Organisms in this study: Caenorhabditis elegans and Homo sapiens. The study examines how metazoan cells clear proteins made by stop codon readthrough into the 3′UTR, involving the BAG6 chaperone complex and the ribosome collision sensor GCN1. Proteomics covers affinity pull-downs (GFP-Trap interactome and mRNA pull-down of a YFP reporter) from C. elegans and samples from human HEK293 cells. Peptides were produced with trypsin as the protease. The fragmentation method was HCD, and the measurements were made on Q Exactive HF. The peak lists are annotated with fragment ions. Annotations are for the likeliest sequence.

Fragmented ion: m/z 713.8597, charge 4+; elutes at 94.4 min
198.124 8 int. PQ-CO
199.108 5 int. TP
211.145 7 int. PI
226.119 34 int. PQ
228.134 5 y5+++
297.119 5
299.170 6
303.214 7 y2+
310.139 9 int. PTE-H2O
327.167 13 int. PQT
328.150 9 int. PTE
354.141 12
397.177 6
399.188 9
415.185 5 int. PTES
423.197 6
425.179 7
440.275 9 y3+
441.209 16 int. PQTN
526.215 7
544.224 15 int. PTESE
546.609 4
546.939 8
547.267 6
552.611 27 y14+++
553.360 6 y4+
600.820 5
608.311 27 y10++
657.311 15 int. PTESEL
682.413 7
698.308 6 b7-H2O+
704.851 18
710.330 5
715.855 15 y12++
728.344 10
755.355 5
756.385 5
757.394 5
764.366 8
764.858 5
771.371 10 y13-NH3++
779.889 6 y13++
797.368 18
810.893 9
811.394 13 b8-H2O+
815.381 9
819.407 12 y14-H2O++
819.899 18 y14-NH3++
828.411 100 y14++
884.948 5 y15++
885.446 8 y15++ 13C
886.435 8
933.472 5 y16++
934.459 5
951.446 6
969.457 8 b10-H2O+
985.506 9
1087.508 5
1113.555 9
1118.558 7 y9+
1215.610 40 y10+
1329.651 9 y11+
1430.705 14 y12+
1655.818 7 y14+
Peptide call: ATPTESELASPIPQTNPGSYEELHRK [0.90]
Elemental formula: C123H194N34O44 | Calculated monoisotopic mass: 2851.3988 Da | Precursor error: +3.8 ppm | Backbone bonds with an ion: 12 of 25 | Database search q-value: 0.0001 | Organism: Caenorhabditis elegans